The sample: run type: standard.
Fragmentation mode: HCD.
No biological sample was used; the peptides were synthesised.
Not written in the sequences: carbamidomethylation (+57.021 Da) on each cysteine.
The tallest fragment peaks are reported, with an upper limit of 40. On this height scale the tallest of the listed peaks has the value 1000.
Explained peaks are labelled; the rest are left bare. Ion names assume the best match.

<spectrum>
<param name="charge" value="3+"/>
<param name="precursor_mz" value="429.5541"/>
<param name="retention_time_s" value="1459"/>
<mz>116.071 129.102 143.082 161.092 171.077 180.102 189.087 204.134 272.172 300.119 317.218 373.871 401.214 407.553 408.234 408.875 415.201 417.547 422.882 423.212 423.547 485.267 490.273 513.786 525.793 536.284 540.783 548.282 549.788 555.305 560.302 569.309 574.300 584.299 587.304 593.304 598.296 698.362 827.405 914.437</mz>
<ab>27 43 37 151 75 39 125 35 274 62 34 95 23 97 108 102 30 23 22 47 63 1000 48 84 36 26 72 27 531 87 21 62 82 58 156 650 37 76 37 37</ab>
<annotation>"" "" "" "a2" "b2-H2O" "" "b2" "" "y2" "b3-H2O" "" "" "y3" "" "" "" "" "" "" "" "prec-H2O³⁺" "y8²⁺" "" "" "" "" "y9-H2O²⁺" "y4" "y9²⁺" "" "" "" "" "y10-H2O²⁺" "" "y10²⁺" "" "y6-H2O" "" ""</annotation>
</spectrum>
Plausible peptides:
* TSEPRAPFEPR (99%)
Modifications: none; Calculated monoisotopic mass: 1285.6415 Da; Precursor error: -0.8 ppm; Intensity explained: 69%; Bond coverage: 6 of 10